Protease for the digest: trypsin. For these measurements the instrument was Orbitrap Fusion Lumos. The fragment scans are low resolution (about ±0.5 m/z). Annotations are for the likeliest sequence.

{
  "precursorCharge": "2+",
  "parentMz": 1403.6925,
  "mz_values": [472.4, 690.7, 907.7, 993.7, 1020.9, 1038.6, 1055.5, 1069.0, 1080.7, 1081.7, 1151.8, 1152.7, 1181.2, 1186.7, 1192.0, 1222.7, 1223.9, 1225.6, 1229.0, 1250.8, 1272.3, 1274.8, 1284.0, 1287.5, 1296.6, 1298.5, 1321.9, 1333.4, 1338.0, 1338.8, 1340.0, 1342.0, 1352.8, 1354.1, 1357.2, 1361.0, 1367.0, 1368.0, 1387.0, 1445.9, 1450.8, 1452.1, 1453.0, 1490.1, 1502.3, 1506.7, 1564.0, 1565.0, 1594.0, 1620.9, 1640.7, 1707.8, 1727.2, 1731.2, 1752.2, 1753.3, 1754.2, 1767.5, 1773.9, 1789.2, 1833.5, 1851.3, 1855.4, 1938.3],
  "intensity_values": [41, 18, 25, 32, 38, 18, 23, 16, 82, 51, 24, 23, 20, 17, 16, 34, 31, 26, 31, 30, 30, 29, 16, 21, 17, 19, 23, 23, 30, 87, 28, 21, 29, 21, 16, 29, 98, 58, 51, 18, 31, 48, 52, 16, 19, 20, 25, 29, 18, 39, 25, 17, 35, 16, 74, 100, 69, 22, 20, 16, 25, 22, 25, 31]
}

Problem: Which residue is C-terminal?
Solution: It is arginine (R).

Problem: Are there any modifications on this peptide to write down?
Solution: Yes, the peptide bears dioxidation on W22.

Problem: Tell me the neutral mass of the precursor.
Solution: It is 2805.370 Da, since (m/z − 1.00728) × 2 gives that value.

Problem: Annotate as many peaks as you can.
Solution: 472.4 y4 | 690.7 y5 | 993.7 y8 | 1080.7 y9 | 1151.8 y10 | 1222.7 y11 | 1338.0 y12 | 1450.8 y13 | 1564.0 y14 | 1752.2 y16 | 1851.3 y17 | 1938.3 y18 | 1357.2 b13 | 1727.2 b17 | 1038.6 b10-NH3 | 1452.1 b14-H2O | 1453.0 b14-NH3 | 1055.5 y20++ or b10 | 1081.7 y9 13C | 1223.9 y11 13C | 1565.0 y14 13C

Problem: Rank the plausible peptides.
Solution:
1. QLEDVLGNSVSTLLDAASSDTW[Dioxidation]PSLR, 85%

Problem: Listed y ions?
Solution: y4, y5, y8, y9, y10, y11, y12, y13, y14, y16, y17 and y18.

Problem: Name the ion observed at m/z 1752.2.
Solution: The identity of the m/z 1752.2 peak is y16: the last 16 residues (STLLDAASSDTWPSLR), charge 1+.

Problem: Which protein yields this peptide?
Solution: Protein ROOT HAIR DEFECTIVE 3 homolog (RHD3-1, D8QN93), residues 456 to 481; the same sequence is also encoded elsewhere (other genes: 1).

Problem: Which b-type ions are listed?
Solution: b13 and b17.